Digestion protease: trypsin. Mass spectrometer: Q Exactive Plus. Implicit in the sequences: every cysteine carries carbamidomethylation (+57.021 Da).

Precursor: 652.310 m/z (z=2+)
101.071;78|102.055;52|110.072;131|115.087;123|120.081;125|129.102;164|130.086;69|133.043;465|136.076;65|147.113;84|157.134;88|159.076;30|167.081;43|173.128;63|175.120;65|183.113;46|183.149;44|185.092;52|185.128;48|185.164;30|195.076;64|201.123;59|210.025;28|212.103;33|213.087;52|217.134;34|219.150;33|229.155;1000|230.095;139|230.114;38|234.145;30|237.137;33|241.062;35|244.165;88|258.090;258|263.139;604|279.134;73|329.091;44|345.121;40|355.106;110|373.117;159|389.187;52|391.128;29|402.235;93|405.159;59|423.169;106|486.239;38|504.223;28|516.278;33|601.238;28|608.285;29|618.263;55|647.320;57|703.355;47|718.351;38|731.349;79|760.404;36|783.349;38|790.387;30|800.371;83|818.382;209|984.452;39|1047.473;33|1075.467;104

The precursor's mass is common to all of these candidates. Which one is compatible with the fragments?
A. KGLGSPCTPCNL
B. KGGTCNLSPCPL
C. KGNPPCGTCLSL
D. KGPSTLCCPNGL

Select B (KGGTCNLSPCPL).

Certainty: secure
Interpreted peaks:
133.043 → C(cam) immonium
229.155 → y2
345.121 → int SPC
389.187 → y3
486.239 → y4
504.223 → b5
601.238 → b6-NH3
618.263 → b6
703.355 → a7
731.349 → b7
790.387 → a8
800.371 → b8-H2O
818.382 → b8
1047.473 → a10
1075.467 → b10